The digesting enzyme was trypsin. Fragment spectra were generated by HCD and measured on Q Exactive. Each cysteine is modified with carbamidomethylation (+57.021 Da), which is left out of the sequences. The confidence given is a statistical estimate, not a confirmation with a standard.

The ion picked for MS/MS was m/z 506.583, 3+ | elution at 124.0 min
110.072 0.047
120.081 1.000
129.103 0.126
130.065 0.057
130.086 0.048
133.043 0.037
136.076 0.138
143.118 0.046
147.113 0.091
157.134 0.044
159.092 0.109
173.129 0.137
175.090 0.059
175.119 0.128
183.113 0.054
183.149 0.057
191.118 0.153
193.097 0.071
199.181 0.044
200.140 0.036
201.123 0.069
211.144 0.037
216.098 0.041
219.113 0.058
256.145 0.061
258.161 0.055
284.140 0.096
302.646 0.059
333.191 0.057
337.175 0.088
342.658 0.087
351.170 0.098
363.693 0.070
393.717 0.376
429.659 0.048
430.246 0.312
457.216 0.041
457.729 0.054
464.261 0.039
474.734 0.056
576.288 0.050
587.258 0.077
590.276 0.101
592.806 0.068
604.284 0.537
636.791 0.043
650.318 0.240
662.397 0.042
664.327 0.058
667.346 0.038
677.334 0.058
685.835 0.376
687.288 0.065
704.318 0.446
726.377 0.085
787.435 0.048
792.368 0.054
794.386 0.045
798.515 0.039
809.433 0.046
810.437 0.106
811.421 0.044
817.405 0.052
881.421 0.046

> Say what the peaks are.
120.08 -> immonium F, 129.10 -> y1-H2O, 130.09 -> y1-NH3, 133.04 -> immonium C(cam), 147.11 -> y1, 159.09 -> immonium W, 183.15 -> int(PL-CO), 191.12 -> a2, 211.14 -> int(PL), 219.11 -> b2, 256.15 -> int(PW-CO), 284.14 -> int(PW), 302.65 -> b5^2, 333.19 -> y2, 342.66 -> b6-NH3^2, 351.17 -> b6^2, 430.25 -> y3, 457.22 -> int(ADRN), 457.73 -> y7^2, 576.29 -> a5, 587.26 -> b5-NH3, 590.28 -> y4, 592.81 -> y9^2, 604.28 -> b5, 650.32 -> y10^2, 685.84 -> y11^2, 687.29 -> y5-NH3, 704.32 -> y5, 817.41 -> y6

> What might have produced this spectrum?
* FADRNPLNCPWK | very high, 99%